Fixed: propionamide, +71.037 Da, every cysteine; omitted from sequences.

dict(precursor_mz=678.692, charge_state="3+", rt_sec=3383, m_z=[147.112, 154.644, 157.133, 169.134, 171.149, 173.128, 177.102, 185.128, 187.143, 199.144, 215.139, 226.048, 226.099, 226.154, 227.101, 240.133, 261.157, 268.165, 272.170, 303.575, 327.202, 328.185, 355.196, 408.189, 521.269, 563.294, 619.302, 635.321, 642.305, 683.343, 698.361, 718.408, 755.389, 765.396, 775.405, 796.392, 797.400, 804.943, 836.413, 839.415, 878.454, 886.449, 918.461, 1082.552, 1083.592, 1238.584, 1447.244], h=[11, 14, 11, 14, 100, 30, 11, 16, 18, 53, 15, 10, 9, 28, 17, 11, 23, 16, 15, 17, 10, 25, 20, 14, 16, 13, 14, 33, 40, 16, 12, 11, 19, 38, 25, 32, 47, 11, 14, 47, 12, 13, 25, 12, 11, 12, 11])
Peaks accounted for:
y1: 147.112
a2: 171.149
b2: 199.144
PK internal: 226.154
y3: 261.157
PKT internal: 327.202
b3: 328.185
y4: 408.189
y5: 521.269
y6: 635.321
PKTEEG internal: 642.305
y15-CH4SO²⁺: 765.396
y8-CH4SO: 775.405
y15²⁺: 797.400
b15-H2O²⁺: 804.943
y8: 839.415
b16-H2O²⁺: 878.454
y17²⁺: 918.461
b10: 1082.552
Suggested sequence: VVELPKTEEGLGFNIM[+15.9949]GGK - very high
Mods: oxidation on M16; Molecular formula: C90H148N22O29S; Matched intensity: 58%; Backbone bonds with an ion: 10 of 18; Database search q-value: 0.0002; Protein: Protein lin-7 homolog C (LIN7C, Q0P5F3); Protein positions: 93-111; Observed mass: 2033.054 Da; Order not fixed by the main ion series: P5-G10, G12-F13

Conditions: Sample source (organism): Bos taurus. Sample conditions: strain: German Holstein; material: kidney cortex and medulla; medium: total mixed ration, 15% crude protein. Protease used: trypsin. The spectra were recorded on Q Exactive HF.